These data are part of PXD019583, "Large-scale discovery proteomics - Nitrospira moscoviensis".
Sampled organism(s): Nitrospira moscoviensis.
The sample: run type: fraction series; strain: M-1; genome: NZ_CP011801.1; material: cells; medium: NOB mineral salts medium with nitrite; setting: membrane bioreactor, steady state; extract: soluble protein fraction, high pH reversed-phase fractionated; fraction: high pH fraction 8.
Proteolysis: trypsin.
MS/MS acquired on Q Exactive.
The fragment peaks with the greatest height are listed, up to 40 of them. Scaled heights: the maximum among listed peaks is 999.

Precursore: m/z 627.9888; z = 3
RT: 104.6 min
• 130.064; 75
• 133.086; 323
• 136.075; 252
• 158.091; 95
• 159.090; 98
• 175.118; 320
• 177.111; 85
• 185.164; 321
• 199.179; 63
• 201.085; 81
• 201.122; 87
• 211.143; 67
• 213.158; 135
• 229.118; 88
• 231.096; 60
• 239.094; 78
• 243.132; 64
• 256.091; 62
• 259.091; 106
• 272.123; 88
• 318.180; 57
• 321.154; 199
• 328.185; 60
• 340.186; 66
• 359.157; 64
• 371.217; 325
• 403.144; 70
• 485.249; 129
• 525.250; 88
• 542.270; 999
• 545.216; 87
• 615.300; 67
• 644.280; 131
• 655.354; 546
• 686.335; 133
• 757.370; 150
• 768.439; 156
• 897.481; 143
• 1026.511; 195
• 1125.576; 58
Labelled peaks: y1 (175.12), y3 (485.25), y3^2+ (243.13), y4 (542.27), y5 (655.35), y6 (768.44), y7 (897.48), y8 (1026.51), y9 (1125.58), b2 (213.16), b3 (328.19), b6 (615.30), b7 (686.34), b8 (757.37), y1-NH3 (158.09), y2-NH3 (321.15), y4-NH3 (525.25), a2 (185.16), internal-AE (201.09), internal-VE-CO (201.12), internal-VE (229.12), internal-EE-CO (231.10), internal-EE (259.09), internal-AEA (272.12), internal-LGF (318.18), internal-SAEA (359.16), internal-DSAE (403.14), imm Y (136.08)
Match: IVDSAEAAVEEILGFYR [confident]
Modifications: none; Formula: C85H132N20O28; Precursor error: -3.9 ppm; Share of listed intensity explained: 77%; Protein's organism: Nitrospira moscoviensis; Neutral mass: 1880.945 Da; Order taken from the database: I1-V2, S4-E6, F15-Y16